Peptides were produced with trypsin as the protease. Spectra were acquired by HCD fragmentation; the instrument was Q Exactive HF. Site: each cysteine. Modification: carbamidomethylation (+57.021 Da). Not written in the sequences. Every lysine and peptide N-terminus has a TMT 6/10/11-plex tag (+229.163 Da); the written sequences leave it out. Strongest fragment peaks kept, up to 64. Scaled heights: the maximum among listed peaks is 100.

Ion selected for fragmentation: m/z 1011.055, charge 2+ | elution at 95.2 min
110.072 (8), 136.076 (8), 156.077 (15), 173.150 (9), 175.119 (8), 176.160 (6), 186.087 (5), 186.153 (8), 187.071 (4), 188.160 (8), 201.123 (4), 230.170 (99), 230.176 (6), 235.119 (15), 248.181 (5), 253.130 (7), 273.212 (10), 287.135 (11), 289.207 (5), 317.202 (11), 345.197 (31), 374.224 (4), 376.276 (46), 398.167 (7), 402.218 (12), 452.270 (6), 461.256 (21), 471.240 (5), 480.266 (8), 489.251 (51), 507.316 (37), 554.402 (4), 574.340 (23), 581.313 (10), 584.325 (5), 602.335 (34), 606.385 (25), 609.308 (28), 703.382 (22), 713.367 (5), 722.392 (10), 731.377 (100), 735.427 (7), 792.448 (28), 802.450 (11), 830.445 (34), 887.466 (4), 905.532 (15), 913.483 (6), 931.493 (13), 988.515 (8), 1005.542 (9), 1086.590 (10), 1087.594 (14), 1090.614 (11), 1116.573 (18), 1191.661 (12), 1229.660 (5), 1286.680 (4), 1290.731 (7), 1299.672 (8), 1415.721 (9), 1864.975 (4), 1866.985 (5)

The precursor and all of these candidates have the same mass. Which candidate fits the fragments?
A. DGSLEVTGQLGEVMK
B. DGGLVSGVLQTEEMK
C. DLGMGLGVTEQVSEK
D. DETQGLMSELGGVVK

Option A: DGSLEVTGQLGEVMK. For the b and y ions, the match counts are 21 for A, 4 for B, 2 for C and 2 for D.

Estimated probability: 99%
Peak annotations:
- int. GQ, 186.09
- int. GE, 187.07
- int. SL, 201.12
- intact tag, 230.17
- int. TGQ, 287.14
- a1, 317.20
- b1, 345.20
- a2, 374.22
- y1, 376.28
- b2, 402.22
- a3, 461.26
- b3-H2O, 471.24
- b3, 489.25
- y2, 507.32
- a4, 574.34
- b4-H2O, 584.33
- b4, 602.34
- y3, 606.39
- a5, 703.38
- b5-H2O, 713.37
- b5, 731.38
- y4, 735.43
- y5, 792.45
- a6, 802.45
- b6, 830.45
- y6, 905.53
- b7-H2O, 913.48
- b7, 931.49
- b8, 988.52
- y8, 1090.61
- b9, 1116.57
- y9, 1191.66
- b10, 1229.66
- b11, 1286.68
- y10, 1290.73
- b12, 1415.72